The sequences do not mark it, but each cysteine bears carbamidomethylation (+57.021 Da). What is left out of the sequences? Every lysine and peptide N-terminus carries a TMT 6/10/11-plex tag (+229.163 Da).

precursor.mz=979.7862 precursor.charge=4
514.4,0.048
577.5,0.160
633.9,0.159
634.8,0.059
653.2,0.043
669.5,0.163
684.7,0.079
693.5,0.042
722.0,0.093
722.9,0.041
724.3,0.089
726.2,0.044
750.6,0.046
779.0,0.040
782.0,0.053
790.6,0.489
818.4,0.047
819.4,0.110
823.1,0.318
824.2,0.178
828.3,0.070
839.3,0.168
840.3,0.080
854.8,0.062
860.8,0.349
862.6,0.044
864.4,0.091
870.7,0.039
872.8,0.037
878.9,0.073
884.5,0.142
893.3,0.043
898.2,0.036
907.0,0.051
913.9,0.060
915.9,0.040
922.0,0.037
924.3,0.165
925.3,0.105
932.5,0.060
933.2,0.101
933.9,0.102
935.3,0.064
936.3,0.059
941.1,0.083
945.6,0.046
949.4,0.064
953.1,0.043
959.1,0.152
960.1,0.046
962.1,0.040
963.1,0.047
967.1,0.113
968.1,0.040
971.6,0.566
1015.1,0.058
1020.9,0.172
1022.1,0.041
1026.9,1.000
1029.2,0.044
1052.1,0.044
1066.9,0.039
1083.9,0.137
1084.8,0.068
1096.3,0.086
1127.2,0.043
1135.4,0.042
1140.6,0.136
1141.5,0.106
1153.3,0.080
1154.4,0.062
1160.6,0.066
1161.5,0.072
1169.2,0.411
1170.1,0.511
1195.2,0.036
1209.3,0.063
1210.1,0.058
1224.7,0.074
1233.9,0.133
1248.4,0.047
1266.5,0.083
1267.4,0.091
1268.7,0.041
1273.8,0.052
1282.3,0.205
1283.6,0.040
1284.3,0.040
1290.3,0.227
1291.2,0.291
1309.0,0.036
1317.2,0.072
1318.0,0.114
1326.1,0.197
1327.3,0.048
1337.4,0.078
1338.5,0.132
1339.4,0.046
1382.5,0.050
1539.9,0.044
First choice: YLFAVTGN[+0.9840]GLANQGNNPEVQVDTSKPDILILR (prob. 0.90)
Mods: deamidation on N8 | Elemental formula: C169[13C]8H285N43[15N]2O54 | Calculated mass: 3915.1148 Da | Error: +0.2 ppm | Share of listed intensity explained: 38% | Taxon: Mus musculus | Observed mass: 3915.116 Da | Residues whose order the peaks leave open: Y1-F3, G7-N8, N12-Q13, P17-T23, S24-K25, P26-R32
Annotation: {"b3": 653.2, "b4": 724.3, "b5": 823.1, "b5 13C": 824.2, "y7": 839.3, "y7 13C": 840.3, "y21^3": 860.8, "b6": 924.3, "b6 13C": 925.3, "b16^2": 933.2, "y16^2": 1026.9, "y17^2": 1083.9, "b8": 1096.3, "b9-18": 1135.4, "y18^2": 1140.6, "b9": 1153.3, "b9 13C": 1154.4, "y19^2": 1169.2, "b10-18": 1248.4, "b10 or b22^2": 1266.5, "y9": 1283.6, "y21^2": 1290.3, "y22^2": 1326.1, "b11": 1337.4}

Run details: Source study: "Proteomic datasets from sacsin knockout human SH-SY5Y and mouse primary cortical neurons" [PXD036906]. The sample analysed here came from Mus musculus. Enzymatic digestion was performed using trypsin. Note that fragmentation was by CID. Fragment m/z values are accurate only to about 0.5.